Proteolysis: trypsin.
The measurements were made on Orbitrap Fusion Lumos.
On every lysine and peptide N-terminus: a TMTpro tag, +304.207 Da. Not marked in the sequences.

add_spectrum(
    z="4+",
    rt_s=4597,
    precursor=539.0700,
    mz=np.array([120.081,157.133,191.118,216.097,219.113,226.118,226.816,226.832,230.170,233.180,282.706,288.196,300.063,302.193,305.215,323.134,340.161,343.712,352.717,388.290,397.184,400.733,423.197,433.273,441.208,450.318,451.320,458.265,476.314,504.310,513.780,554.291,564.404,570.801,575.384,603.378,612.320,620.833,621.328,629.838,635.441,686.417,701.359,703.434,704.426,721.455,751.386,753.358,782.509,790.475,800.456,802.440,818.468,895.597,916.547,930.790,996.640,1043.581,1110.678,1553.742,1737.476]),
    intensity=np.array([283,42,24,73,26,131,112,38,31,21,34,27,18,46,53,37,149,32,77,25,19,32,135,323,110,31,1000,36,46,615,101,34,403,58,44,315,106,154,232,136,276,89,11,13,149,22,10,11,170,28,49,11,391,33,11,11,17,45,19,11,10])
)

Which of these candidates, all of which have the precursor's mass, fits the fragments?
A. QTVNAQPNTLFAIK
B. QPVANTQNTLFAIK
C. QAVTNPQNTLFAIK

Candidate C: QAVTNPQNTLFAIK.

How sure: near certain
What each peak is: {"451.32": "y1", "504.31": "b2", "564.40": "y2", "818.47": "b5", "433.27": "b1", "603.38": "b3", "120.08": "imm. F", "635.44": "y3", "782.51": "y4", "704.43": "b4", "340.16": "internal-NPQ", "226.12": "internal-PQ", "441.21": "internal-TNPQ", "686.42": "b4-H2O", "216.10": "internal-TN", "305.22": "whole tag", "800.46": "b5-H2O", "476.31": "a2", "1043.58": "b7", "575.38": "a3", "282.71": "y2 2+", "554.29": "internal-PQNTL", "895.60": "y5", "790.48": "a5", "219.11": "internal-FA", "191.12": "internal-FA-CO", "1110.68": "y7", "996.64": "y6", "701.36": "internal-PQNTLF"}